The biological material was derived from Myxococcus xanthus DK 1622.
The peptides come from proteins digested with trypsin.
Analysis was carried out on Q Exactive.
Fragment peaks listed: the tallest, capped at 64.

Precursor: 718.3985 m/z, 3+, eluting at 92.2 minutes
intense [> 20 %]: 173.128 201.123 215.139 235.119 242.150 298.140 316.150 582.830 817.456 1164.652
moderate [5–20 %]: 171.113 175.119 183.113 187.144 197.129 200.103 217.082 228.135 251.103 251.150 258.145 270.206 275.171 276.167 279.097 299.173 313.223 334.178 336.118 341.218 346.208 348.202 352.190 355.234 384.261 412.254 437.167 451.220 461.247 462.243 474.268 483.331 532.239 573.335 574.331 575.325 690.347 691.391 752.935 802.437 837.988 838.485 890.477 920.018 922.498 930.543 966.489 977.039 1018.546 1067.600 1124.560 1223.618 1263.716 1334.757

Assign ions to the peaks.
275.171 is y2 +QK, 346.208 is y3 +A, 474.268 is y4 +Q, 573.335 is y5 +V, 817.456 is y7 +PF, 930.543 is y8 +L, 1067.600 is y9 +H, 1164.652 is y10 +P, 582.830 is y10^2+, 1263.716 is y11 +V, 1334.757 is y12 +A, 752.935 is y14^2+ +GL, 837.988 is y16^2+ +GL, 977.039 is y18^2+ +DY, 201.123 is b2 +VT, 316.150 is b3 +D, 258.145 is y2-NH3, 352.190 is y6-NH3^2+, 1018.546 is y19-H2O^2+, 183.113 is b2-H2O, 298.140 is b3-H2O, 173.128 is a2, 171.113 is GL internal, 197.129 is VP internal, 200.103 is QA internal, 217.082 is TD internal, 228.135 is VQ internal, 235.119 is PH internal, 242.150 is GLA internal, 251.103 is DY-CO internal, 251.150 is HL internal, 279.097 is DY internal, 299.173 is VQA internal, 334.178 is YGL internal, 336.118 is DYG internal, 341.218 is GLGL internal, 348.202 is PHL internal, 355.234 is LGLA internal, 437.167 is TDYG internal, 691.391 is PHLPFV internal, 838.485 is y16^2+ iso1

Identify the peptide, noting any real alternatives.
#1 VTDYGLGLAVPHLPFVQAQK (almost certain, 99%)

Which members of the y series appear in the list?
y2, y3, y4, y5, y7, y8, y9, y10, y11, y12, y14, y16 and y18.

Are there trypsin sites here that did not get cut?
None were missed.

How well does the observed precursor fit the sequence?
Referenced to the computed m/z of 718.3966, the error is +2.6 ppm.